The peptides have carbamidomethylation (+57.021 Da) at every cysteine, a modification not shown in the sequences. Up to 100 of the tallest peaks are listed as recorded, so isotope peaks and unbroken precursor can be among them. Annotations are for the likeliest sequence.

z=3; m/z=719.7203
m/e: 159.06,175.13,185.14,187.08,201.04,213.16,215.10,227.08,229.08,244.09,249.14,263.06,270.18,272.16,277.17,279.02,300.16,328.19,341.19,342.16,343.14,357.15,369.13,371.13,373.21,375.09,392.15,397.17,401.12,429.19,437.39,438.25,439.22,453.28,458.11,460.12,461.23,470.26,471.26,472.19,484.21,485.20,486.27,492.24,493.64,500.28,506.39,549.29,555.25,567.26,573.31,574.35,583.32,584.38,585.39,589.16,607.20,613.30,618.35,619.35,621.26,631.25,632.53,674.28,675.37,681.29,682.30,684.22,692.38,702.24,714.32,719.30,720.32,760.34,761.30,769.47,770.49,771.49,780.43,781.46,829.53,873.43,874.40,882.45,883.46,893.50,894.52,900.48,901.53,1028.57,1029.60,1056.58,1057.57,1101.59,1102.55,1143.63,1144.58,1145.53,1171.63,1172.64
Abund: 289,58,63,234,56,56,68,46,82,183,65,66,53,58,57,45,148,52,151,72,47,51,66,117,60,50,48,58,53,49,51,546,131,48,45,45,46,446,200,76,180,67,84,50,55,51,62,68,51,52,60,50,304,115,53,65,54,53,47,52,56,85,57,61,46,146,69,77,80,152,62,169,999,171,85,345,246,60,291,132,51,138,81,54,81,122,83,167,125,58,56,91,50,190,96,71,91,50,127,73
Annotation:
| m/z | ion |
|---|---|
| 175.13 | y1 |
| 373.21 | y3 |
| 470.26 | y4 |
| 583.32 | y5 |
| 769.47 | y6 |
| 1144.58 | y9 |
| 1028.57 | y17^2+ |
| 215.10 | b2 |
| 401.12 | b3 |
| 453.28 | y4-NH3 |
| 484.21 | b4-H2O |
| 187.08 | a2 |
| 883.46 | y7-NH3 or b8-NH3 |
| 900.48 | y7 or b8 |
| 159.06 | imm(W) |
| 485.20 | b4-H2O M+1 |
| 584.38 | y5 M+1 |
| 1145.53 | y9 M+1 |
Peptide call: TLWTVLDAIDQ(deam)MWLPVVR
Estimated confidence: 20%
Other possibilities: TLWTVLDAIDQMWLPVVR with an M+1 precursor, 5%
Neutral mass: 2156.139 Da

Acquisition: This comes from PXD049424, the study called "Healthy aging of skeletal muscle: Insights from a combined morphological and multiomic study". This sample is of Homo sapiens origin. Sample details: material: skeletal muscle biopsy; clinical group: healthy (no neuromuscular disorder); extract: whole tissue protein lysate, tryptic digest. Proteolysis: trypsin. Note that the data were acquired on Orbitrap Fusion Lumos with HCD fragmentation. MS2 resolution: low (0.5 m/z tolerance).